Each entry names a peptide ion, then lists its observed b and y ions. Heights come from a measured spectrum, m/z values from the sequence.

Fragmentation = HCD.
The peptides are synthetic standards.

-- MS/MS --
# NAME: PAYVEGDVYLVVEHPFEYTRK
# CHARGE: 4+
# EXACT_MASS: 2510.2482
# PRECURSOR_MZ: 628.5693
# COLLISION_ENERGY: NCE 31
Peak m/z | relative abundance [%] | assignment
147.113 | 15 | y1
169.097 | 17 | b2
332.160 | 15 | b3
431.229 | 16 | b4
470.748 | 13 | y7++
539.277 | 23 | y8++
560.271 | 17 | b5
567.325 | 9 | y4
603.799 | 12 | y9++
617.293 | 10 | b6
651.335 | 3 | y16+++
653.333 | 69 | y10++
696.367 | 8 | y5
702.867 | 100 | y11++
727.372 | 3 | y18+++
732.320 | 64 | b7
759.409 | 68 | y12++
786.391 | 6 | b14++
805.406 | 4 | y20+++
831.388 | 39 | b8
834.917 | 13 | b15++
840.941 | 34 | y13++
843.436 | 14 | y6
890.475 | 4 | y14++
940.489 | 78 | y7
994.452 | 16 | b9
1077.548 | 14 | y8
1206.590 | 10 | y9
1206.604 | 10 | b11
1207.605 | 6 | y20++

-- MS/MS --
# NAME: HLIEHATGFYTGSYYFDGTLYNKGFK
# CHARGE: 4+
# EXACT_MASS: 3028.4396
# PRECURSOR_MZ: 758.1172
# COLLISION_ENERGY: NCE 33
Peak m/z | relative abundance [%] | assignment
147.113 | 31 | y1
251.150 | 79 | b2
294.181 | 12 | y2
315.672 | 100 | b5++
351.203 | 57 | y3
364.234 | 14 | b3
378.706 | 10 | y6++
401.714 | 23 | b7++
430.225 | 62 | b8++
435.248 | 8 | y7++
479.298 | 29 | y4
485.771 | 4 | y8++
493.277 | 60 | b4
503.759 | 74 | b9++
514.282 | 15 | y9++
571.796 | 22 | y10++
585.291 | 38 | b10++
593.341 | 46 | y5
630.336 | 28 | b5
635.814 | 26 | b11++
645.330 | 9 | y11++
664.325 | 38 | b12++
701.373 | 24 | b6
707.841 | 41 | b13++
726.862 | 12 | y12++
756.404 | 73 | y6
789.373 | 13 | b14++
802.421 | 9 | b7
808.393 | 5 | y13++
859.442 | 17 | b8
869.488 | 36 | y7
870.904 | 7 | b15++
880.420 | 6 | y15++
930.944 | 12 | y16++
970.536 | 13 | y8
1006.510 | 48 | b9
1012.475 | 5 | y17++
1027.557 | 53 | y9
1114.520 | 4 | y19++
1142.584 | 59 | y10
1169.574 | 15 | b10
1270.621 | 4 | b11
1289.652 | 39 | y11
1327.643 | 5 | b12
1368.640 | 3 | b24++
1414.675 | 5 | b13
1452.716 | 13 | y12

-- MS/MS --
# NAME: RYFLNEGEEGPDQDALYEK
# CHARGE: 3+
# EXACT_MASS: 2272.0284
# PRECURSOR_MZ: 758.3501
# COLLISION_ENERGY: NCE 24
Peak m/z | relative abundance [%] | assignment
147.113 | 24 | y1
276.155 | 28 | y2
320.172 | 8 | b2
347.687 | 2 | b5++
412.208 | 11 | b6++
439.219 | 47 | y3
440.719 | 9 | b7++
467.240 | 19 | b3
505.241 | 13 | b8++
539.756 | 100 | y9++
552.303 | 15 | y4
568.267 | 86 | y10++
569.762 | 13 | b9++
580.324 | 38 | b4
598.273 | 8 | b10++
623.340 | 15 | y5
632.788 | 17 | y11++
694.367 | 34 | b5
697.310 | 4 | y12++
725.820 | 3 | y13++
738.367 | 24 | y6
823.410 | 40 | b6
825.855 | 7 | b14++
861.374 | 11 | b15++
866.425 | 14 | y7
880.431 | 32 | b7
917.916 | 4 | b16++
981.452 | 16 | y8
1009.474 | 51 | b8
1078.505 | 53 | y9
1135.527 | 48 | y10
1138.516 | 44 | b9
1195.538 | 33 | b10
1264.569 | 18 | y11
1450.633 | 3 | y13

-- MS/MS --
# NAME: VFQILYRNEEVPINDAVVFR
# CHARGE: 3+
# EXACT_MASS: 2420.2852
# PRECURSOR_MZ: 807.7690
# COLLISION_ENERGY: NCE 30
Peak m/z | relative abundance [%] | assignment
175.119 | 7 | y1
247.144 | 13 | b2
322.187 | 4 | y2
375.203 | 29 | b3
421.256 | 8 | y3
488.287 | 9 | b4
515.788 | 53 | y9++
520.324 | 9 | y4
565.322 | 5 | y10++
582.314 | 7 | b9++
591.361 | 24 | y5
601.371 | 5 | b5
646.835 | 5 | b10++
706.388 | 12 | y6
820.431 | 51 | y7
829.436 | 5 | y14++
910.968 | 14 | y15++
933.515 | 17 | y8
967.510 | 22 | y16++
1024.052 | 19 | y17++
1030.568 | 100 | y9
1088.081 | 17 | y18++
1129.636 | 6 | y10
1163.621 | 3 | b9
1258.679 | 3 | y11
1292.663 | 42 | b10
1391.732 | 34 | b11

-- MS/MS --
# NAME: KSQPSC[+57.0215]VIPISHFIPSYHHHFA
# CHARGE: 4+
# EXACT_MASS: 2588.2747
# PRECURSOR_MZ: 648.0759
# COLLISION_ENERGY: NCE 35
Peak m/z | relative abundance [%] | assignment
216.134 | 6 | b2
237.123 | 20 | y2
324.654 | 6 | y5++
344.193 | 24 | b3
344.658 | 11 | b6++
374.182 | 52 | y3
394.192 | 8 | b7++
450.734 | 3 | b8++
464.891 | 3 | y11+++
498.228 | 30 | y8++
499.260 | 5 | b9++
511.241 | 31 | y4
528.278 | 17 | b5
563.948 | 14 | y14+++
599.318 | 5 | b11++
688.308 | 71 | b6
696.833 | 12 | y11++
740.349 | 18 | y12++
749.370 | 6 | y19+++
787.377 | 100 | b7
796.891 | 8 | y13++
797.924 | 5 | b14++
811.363 | 6 | y6
845.418 | 52 | y14++
898.395 | 7 | y7
900.461 | 20 | b8
995.448 | 59 | y8
1108.532 | 15 | y9
1108.557 | 15 | b19++
1255.601 | 10 | y10

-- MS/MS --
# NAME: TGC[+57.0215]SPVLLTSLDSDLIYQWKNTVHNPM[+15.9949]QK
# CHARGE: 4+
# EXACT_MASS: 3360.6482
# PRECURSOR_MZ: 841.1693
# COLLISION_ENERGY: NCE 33
Peak m/z | relative abundance [%] | assignment
147.113 | 38 | y1
159.076 | 52 | b2
275.171 | 18 | y2
319.107 | 76 | b3
385.684 | 9 | y6++
406.139 | 23 | b4
503.192 | 9 | b5
519.260 | 100 | y4
602.260 | 45 | b6
606.811 | 9 | y10++
633.302 | 53 | y5
699.851 | 24 | y11++
715.344 | 59 | b7
763.880 | 12 | y12++
770.361 | 46 | y6
828.428 | 27 | b8
845.412 | 84 | y13++
845.416 | 84 | y21+++
869.430 | 24 | y7
901.954 | 30 | y14++
958.496 | 33 | y15++
970.477 | 17 | y8
1016.508 | 23 | b10
1059.526 | 52 | y17++
1084.520 | 46 | y9
1117.039 | 63 | y18++
1173.581 | 27 | y19++
1212.615 | 18 | y10
1217.097 | 46 | y20++
1267.621 | 50 | y21++
1324.163 | 21 | y22++
1398.695 | 20 | y11

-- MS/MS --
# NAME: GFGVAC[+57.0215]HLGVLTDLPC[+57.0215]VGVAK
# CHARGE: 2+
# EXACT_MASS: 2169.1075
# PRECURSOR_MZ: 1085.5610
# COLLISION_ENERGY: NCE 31
Peak m/z | relative abundance [%] | assignment
147.113 | 10 | y1
218.150 | 33 | y2
262.119 | 7 | b3
317.218 | 10 | y3
361.187 | 13 | b4
374.240 | 52 | y4
432.224 | 7 | b5
473.308 | 16 | y5
592.255 | 6 | b6
633.339 | 6 | y6
664.327 | 12 | b13++
720.869 | 5 | b14++
729.314 | 46 | b7
730.392 | 100 | y7
789.937 | 23 | y15++
842.398 | 79 | b8
843.476 | 58 | y8
849.411 | 9 | b16++
869.953 | 19 | y16++
899.419 | 22 | b9
905.471 | 25 | y17++
927.456 | 16 | b18++
955.005 | 7 | y18++
958.503 | 18 | y9
983.516 | 15 | y19++
998.488 | 51 | b10
1012.508 | 8 | b20++
1059.550 | 29 | y10
1111.572 | 30 | b11
1172.634 | 46 | y11
1271.703 | 18 | y12
1327.646 | 43 | b13
1328.724 | 100 | y13
1440.730 | 81 | b14
1578.867 | 16 | y15
1738.898 | 6 | y16
1796.882 | 10 | b17

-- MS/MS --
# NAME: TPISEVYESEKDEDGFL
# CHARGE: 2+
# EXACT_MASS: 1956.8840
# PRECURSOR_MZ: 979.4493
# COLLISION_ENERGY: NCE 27
Peak m/z | relative abundance [%] | assignment
199.108 | 44 | b2
279.170 | 41 | y2
312.192 | 59 | b3
399.224 | 28 | b4
528.266 | 72 | b5
627.335 | 68 | b6
913.902 | 50 | b16++
1039.458 | 46 | y9
1168.500 | 43 | y10
1331.564 | 100 | y11
1430.632 | 36 | y12
1646.707 | 37 | y14

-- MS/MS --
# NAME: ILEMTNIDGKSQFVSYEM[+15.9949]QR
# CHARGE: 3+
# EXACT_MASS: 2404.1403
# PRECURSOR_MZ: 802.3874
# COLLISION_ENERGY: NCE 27
Peak m/z | relative abundance [%] | assignment
175.119 | 9 | y1
227.175 | 94 | b2
303.178 | 9 | y2
356.218 | 63 | b3
371.663 | 4 | y5++
450.213 | 11 | y3
464.713 | 3 | y7++
487.258 | 9 | b4
579.255 | 24 | y4
588.306 | 5 | b5
665.837 | 4 | b12++
702.349 | 8 | b6
709.840 | 4 | y11++
738.351 | 30 | y12++
739.371 | 12 | b13++
742.319 | 28 | y5
795.865 | 45 | y13++
815.433 | 9 | b7
829.351 | 100 | y6
852.406 | 26 | y14++
909.428 | 38 | y15++
928.419 | 42 | y7
930.460 | 4 | b8
959.952 | 62 | y16++
1025.472 | 56 | y17++
1075.488 | 24 | y8
1089.993 | 91 | y18++
1146.535 | 22 | y19++
1203.546 | 7 | y9
1290.578 | 18 | y10
1330.667 | 8 | b12
1475.695 | 5 | y12

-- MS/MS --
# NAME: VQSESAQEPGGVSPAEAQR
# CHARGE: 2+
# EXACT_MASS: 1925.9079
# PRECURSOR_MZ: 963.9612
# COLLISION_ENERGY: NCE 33
Peak m/z | relative abundance [%] | assignment
175.119 | 3 | y1
228.134 | 13 | b2
303.178 | 3 | y2
315.166 | 4 | b3
374.215 | 8 | y3
444.209 | 3 | b4
531.241 | 1 | b5
534.775 | 2 | y11++
574.294 | 1 | y5
602.278 | 3 | b6
671.347 | 15 | y6
730.337 | 2 | b7
758.379 | 17 | y7
857.448 | 3 | y8
859.379 | 4 | b8
914.469 | 4 | y9
971.490 | 5 | y10
1068.543 | 100 | y11
1169.543 | 1 | b12
1197.586 | 16 | y12
1325.644 | 9 | y13
1396.682 | 6 | y14
1483.714 | 7 | y15
1612.756 | 1 | y16
1699.788 | 5 | y17